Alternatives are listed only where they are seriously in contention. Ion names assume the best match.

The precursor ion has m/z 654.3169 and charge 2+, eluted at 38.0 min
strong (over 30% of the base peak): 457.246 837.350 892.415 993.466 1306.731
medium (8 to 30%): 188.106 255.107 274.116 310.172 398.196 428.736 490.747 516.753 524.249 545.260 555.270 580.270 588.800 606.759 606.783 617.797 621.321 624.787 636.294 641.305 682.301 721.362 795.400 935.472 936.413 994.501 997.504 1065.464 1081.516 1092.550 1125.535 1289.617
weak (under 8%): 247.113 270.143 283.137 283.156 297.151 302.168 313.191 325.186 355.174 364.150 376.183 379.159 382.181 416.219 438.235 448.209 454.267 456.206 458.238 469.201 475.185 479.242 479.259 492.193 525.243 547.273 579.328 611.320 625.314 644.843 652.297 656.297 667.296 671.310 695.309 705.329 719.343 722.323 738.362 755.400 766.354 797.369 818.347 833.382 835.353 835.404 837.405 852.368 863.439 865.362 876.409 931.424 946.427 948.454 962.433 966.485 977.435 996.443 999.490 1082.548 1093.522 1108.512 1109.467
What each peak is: a2 = 188.106, b3-H2O = 297.151, y2 = 310.172, b4-H2O = 398.196, b4 = 416.219, b5-NH3 = 456.206, y3 = 457.246, b7-NH3 = 671.310, y5 = 721.362, b8-H2O = 833.382, y6 = 835.404, y7 = 892.415, y8 = 993.466, y9 = 1092.550
Leading candidate: NTVTGNTYFYK 99%
Formula: C60H86N14O19
Precursor mass error: -0.1 ppm
Explained intensity: 27%
Bond coverage: 7 of 10
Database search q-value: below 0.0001
From protein: Uncharacterized protein (SAMN05444388_111124, A0A1M5TGQ6)
Protein positions: 228-238
Organism: Flavobacterium johnsoniae
Measured neutral mass: 1306.619 Da

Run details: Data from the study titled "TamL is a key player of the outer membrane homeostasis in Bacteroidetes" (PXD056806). The sample analysed here came from Flavobacterium johnsoniae. The study asks what the TamA-like lipoprotein TamL does in the Bacteroidota Flavobacterium johnsoniae, using an IPTG-controlled TamL depletion strain. Cells were grown with IPTG (TamL expressed) or without it (TamL depleted), and outer membrane fractions and outer membrane vesicles were compared by label-free proteomics, with lipidomics and pull-downs as further analyses. Recorded for this sample: medium: CYE medium. Protease used: trypsin. Measured on timsTOF Pro.